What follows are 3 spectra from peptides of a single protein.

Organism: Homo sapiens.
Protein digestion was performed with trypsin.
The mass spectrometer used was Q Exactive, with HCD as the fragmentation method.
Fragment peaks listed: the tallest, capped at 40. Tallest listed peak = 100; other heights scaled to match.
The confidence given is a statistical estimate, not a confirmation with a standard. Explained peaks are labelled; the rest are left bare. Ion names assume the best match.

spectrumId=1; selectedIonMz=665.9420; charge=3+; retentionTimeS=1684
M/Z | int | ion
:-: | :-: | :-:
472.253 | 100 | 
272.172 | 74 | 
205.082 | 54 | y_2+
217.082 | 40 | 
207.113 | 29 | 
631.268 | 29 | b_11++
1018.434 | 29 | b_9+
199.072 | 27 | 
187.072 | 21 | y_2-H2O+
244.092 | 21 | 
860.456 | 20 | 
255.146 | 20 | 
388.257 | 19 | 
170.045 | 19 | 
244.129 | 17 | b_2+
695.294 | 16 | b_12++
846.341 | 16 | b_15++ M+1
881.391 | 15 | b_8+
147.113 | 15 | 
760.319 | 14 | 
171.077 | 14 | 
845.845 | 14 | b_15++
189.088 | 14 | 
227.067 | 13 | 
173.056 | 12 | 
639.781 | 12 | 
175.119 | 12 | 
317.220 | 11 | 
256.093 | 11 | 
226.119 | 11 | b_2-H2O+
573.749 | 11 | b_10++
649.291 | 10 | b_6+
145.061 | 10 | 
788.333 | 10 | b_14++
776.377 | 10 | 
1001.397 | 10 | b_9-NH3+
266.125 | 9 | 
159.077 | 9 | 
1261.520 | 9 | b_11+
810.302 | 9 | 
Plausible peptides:
1. KDQGGYTMHQDQEGDTDA (prob. 99%)

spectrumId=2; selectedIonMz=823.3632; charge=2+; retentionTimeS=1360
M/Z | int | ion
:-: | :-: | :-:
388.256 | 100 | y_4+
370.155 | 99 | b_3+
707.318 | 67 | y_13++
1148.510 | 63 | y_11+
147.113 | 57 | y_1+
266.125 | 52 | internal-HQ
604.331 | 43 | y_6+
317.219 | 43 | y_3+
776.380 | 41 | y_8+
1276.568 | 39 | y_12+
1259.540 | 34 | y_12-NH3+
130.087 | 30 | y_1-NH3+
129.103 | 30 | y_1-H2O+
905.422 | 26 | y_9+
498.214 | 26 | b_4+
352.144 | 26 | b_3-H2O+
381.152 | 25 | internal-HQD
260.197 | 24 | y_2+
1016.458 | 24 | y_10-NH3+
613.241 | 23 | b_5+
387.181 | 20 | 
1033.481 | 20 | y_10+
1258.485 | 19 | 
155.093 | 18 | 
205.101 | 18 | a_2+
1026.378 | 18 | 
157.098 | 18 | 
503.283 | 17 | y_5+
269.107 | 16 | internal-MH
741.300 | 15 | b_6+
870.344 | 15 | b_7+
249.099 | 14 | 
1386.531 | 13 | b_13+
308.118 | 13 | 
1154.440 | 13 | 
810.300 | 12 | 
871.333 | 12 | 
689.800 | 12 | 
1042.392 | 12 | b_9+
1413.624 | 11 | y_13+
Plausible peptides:
1. TMHQDQEGDTDAGLK (prob. 99%)

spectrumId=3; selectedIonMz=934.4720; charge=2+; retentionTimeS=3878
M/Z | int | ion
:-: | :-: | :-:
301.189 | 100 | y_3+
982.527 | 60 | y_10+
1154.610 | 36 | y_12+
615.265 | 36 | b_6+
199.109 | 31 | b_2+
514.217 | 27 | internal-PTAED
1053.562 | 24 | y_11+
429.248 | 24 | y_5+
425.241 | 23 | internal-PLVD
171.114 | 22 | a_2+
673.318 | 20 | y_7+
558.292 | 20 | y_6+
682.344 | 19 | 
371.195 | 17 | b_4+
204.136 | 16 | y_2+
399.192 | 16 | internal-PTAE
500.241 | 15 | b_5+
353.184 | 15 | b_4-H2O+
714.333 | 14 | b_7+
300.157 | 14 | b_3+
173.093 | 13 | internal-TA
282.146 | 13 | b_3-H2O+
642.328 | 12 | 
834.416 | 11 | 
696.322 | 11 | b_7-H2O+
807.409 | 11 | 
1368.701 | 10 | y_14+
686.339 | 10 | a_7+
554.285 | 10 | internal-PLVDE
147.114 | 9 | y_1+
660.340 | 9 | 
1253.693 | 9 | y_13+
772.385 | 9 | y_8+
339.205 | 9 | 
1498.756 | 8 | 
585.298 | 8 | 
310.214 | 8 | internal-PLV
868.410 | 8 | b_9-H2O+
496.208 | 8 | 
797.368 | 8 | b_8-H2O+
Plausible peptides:
1. TPTAEDVTAPLVDEGAPGK (prob. 99%)

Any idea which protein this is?
Microtubule-associated protein tau (MAPT, P10636).

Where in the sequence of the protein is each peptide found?
KDQGGYTMHQDQEGDTDA (24-41), TMHQDQEGDTDAGLK (30-44), TPTAEDVTAPLVDEGAPGK (69-87).

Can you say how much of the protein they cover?
40 of 758 residues covered (5%).